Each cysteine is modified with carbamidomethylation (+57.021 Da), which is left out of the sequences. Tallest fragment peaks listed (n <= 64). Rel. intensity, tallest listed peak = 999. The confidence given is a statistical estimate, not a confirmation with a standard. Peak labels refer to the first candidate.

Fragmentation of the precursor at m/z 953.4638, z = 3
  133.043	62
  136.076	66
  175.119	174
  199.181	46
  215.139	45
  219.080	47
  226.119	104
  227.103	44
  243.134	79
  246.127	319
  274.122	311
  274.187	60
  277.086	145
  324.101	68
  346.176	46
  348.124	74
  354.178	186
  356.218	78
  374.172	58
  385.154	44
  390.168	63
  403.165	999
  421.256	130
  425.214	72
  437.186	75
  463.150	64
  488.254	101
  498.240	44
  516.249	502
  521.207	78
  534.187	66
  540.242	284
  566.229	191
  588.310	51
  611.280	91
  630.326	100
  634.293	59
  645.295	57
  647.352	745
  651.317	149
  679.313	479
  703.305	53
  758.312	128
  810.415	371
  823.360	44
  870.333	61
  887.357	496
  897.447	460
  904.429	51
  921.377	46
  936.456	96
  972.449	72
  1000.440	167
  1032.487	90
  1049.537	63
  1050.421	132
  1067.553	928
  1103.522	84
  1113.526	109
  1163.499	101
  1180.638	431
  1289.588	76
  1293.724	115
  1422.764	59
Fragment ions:
ion	m/z
y1	175.119
y2	274.187
y3	421.256
y5	647.352
y6	810.415
y7	897.447
y9	1067.553
y10	1180.638
y11	1293.724
y12	1422.764
b2	274.122
b3	403.165
b4	516.249
b5	679.313
b7	904.429
b8	1032.487
b9	1103.522
b11	1289.588
y5-NH3	630.326
y8-H2O	936.456
y9-H2O	1049.537
b3-H2O	385.154
b4-H2O	498.240
a1	133.043
a2	246.127
a4	488.254
a5	651.317
int(LE-CO)	215.139
int(AM[Oxidation])	219.080
int(PQ)	226.119
int(PE)	227.103
int(LE)	243.134
int(M[Oxidation]E)	277.086
int(AM[Oxidation]E)	348.124
int(PQQ)	354.178
int(LEI)	356.218
int(PEF)	374.172
int(M[Oxidation]EL)	390.168
int(PQQA)	425.214
int(DAM[Oxidation]E)	463.150
int(PQQAD)	540.242
int(PQQADA)	611.280
Y immonium	136.076
Assignment: CLEIYPQQADAM[Oxidation]ELLLGSYPEFVR (confident, 99%)
PTMs: oxidation on M12
Formula: C128H196N30O40S2
Explained intensity: 80%
Bonds covered: 18 of 23
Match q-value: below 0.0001
Species: Homo sapiens
Measured neutral mass: 2857.370 Da

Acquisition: Conditions of this sample: material: SDS-PAGE gel band of immunoprecipitate; treatment: immunoprecipitation with monoclonal antibody; extract: antibody pull-down, in-gel digest. Protein cleavage by trypsin. Fragmentation: HCD.